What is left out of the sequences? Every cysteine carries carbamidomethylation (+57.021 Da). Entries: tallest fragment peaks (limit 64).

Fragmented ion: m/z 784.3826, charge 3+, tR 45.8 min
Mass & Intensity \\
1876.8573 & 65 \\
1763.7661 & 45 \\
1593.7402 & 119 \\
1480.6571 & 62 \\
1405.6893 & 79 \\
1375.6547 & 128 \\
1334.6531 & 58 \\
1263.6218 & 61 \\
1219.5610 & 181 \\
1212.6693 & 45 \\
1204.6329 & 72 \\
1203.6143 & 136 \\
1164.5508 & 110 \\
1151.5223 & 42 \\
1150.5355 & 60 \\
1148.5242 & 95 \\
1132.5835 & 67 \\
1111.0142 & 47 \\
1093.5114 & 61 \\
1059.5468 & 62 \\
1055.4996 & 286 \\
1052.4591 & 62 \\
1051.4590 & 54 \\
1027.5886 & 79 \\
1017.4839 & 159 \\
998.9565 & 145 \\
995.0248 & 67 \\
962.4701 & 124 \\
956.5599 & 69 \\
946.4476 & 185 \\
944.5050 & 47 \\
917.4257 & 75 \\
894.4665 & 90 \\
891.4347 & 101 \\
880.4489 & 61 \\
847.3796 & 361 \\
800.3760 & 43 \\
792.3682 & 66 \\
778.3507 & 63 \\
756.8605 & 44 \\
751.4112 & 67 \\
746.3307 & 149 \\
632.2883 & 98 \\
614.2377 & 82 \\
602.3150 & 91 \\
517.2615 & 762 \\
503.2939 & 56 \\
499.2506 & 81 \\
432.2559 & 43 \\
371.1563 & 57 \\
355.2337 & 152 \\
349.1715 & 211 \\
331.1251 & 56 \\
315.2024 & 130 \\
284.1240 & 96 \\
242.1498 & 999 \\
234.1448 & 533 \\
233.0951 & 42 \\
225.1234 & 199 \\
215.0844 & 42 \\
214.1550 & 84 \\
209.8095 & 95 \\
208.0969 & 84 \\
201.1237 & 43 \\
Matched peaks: 201.1237 is VT internal, 214.1550 is a2+, 225.1234 is b2-NH3+, 234.1448 is y2+, 242.1498 is b2+, 284.1240 is DPA internal, 331.1251 is TND internal, 349.1715 is y3+, 355.2337 is b3+, 371.1563 is PAN[Deamidated]S internal, 499.2506 is y5-H2O+, 517.2615 is y5+, 602.3150 is b11++, 632.2883 is y6+, 746.3307 is y7+, 756.8605 is y15++, 800.3760 is y16++, 847.3796 is y8+, 917.4257 is y18++, 946.4476 is y9+, 998.9565 is y19++, 1017.4839 is y10+, 1055.4996 is y20++, 1111.0142 is y21-NH3++, 1132.5835 is b10+, 1148.5242 is y11+, 1203.6143 is b11+, 1219.5610 is y12+, 1334.6531 is b12+, 1375.6547 is y14+, 1405.6893 is b13+
Candidate sequences:
1) IQIYSFSHGVAMAVTNDPAN[Deamidated]SK: firm, 99%
Mods: deamidation on N20 | Elemental formula: C103H159N27O34S | Theoretical neutral mass: 2350.1263 Da | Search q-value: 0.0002 | Taxon: Cupriavidus necator | Observed mass: 2350.126 Da | Residues the ladder does not order: I1-Q2, S5-F6, G9-V10, P18-A19, S21-K22

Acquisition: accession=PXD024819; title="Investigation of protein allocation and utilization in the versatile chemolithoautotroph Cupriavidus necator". Sample species: Cupriavidus necator H16. Experimental condition: strain: H16 (DSM 428); genome: GCA_000009285.2; material: whole cells; setting: chemostat steady state; medium: minimal medium, ammonium limitation (fructose carbon source); dilution rate: 0.20 per hour. Digestion protease: trypsin. These are HCD spectra acquired on Q Exactive HF.